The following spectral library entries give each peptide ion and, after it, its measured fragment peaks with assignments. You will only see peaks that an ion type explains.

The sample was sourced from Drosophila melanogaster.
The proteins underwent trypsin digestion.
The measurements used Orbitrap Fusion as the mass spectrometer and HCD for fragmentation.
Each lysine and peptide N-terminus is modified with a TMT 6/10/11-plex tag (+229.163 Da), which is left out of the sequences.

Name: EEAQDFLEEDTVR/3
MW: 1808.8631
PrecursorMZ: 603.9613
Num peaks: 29
120.08 52 immonium F
175.12 19 y1
230.17 16 whole tag
244.09 3 internal-QD
257.16 4 y2-17
274.19 6 y2
359.21 11 b1
375.24 25 y3
460.26 5 a2
488.26 35 b2
490.26 16 y4
531.30 5 a3
541.28 4 b3-18
559.29 34 b3
601.29 5 y5-18
619.31 26 y5
659.36 4 a4
687.35 15 b4
730.34 10 y6-18
748.35 49 y6
785.35 6 b5-17
802.38 100 b5
861.43 25 y7
921.45 5 a6
949.45 15 b6
1008.50 4 y8
1009.50 5 y8 isotope
1123.53 3 y9
1124.53 4 y9 isotope
Posterior probability: 99%

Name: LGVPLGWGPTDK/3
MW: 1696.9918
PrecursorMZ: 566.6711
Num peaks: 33
155.08 5 internal-GP
159.09 40 immonium W
171.11 5 internal-LG
199.11 3 internal-PT
216.11 4 internal-GW-28
230.17 17 whole tag
244.11 4 internal-GW
268.17 4 internal-PLG
287.67 3 y3-18^2+
315.26 3 a1
343.25 7 b1
345.21 19 y4^2+
364.71 4 y5-18^2+
376.28 40 y1
400.28 25 b2
471.35 25 a3
491.30 36 y2
499.34 100 b3
574.34 5 y3-18
592.35 44 y3
596.40 4 b4
671.39 3 y4-18
681.49 9 a5
689.40 39 y4
709.48 21 b5
728.42 3 y5-18
738.51 3 a6
746.43 32 y5
766.50 45 b6
924.59 9 a7
952.58 4 b7
989.53 3 y7
1009.60 6 b8
Posterior probability: 99%

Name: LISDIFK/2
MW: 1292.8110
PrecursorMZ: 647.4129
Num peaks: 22
230.17 100 whole tag
315.26 34 a1
316.15 5 internal-ISD
343.25 72 b1
376.28 37 y1
428.34 8 a2
456.34 34 b2
515.38 2 a3
523.34 39 y2
543.37 12 b3
636.43 54 y3
638.41 7 precursor-18^2+
640.39 3 b4-18
658.40 89 b4
743.49 4 a5
751.46 15 y4
771.48 27 b5
820.48 2 y5-18
838.49 48 y5
890.56 3 a6
918.55 14 b6
951.57 39 y6
Posterior probability: 99%